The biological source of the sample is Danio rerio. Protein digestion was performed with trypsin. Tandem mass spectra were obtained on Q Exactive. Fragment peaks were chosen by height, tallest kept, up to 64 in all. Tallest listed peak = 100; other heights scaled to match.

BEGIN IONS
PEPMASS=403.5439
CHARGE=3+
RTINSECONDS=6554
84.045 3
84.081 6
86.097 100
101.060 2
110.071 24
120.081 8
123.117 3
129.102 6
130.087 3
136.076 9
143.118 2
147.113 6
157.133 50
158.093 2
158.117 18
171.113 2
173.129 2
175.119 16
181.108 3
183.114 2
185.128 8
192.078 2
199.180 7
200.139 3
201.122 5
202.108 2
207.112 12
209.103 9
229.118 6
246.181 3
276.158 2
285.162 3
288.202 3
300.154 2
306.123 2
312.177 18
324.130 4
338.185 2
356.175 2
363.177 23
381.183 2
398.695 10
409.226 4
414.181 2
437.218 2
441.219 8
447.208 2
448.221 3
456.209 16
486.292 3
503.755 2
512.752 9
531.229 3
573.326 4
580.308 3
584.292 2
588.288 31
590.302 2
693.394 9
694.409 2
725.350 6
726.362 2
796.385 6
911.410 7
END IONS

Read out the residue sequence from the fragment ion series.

Taking the precursor at m/z 403.5439 with its charge of 3+, we get a neutral mass of 1207.610 Da.

y-ion ladder, read starting at the C-terminus, from H2O plus a proton (19.018):
y1 175.119: +156.101 = R
y2 312.177: +137.058 = H
y3 441.219: +129.042 = E
y4 588.288: +147.069 = F
y5 725.350: +137.062 = H
y6 796.385: +71.035 = A
y7 911.410: +115.025 = D
What remains between the final y ion and the whole peptide (MH+)? 297.21 = a gap, left open

That gives {297.21}DAHFEHR; these steps do not settle the rest.

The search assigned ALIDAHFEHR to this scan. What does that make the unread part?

297.21 Da is ALI, whose residues add up to 297.205.
Peptide mass: 1207.610 Da (calculated).

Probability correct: 0.99
Annotation: 86.097 = L/I immonium; 157.133 = a2; 588.288 = y4; 110.071 = H immonium; 363.177 = y5++; 312.177 = y2; 175.119 = y1; 456.209 = y7++; 398.695 = y6++; 209.103 = int AH; 512.752 = y8++; 441.219 = y3; 185.128 = b2; 120.081 = F immonium; 911.410 = y7; 229.118 = int ID; 796.385 = y6; 725.350 = y5; 201.122 = int ID-CO; 324.130 = int DAH; 181.108 = int AH-CO; 84.045 = E-H2O immonium; 447.208 = y7-H2O++; 300.154 = int IDA; 158.093 = y1-NH3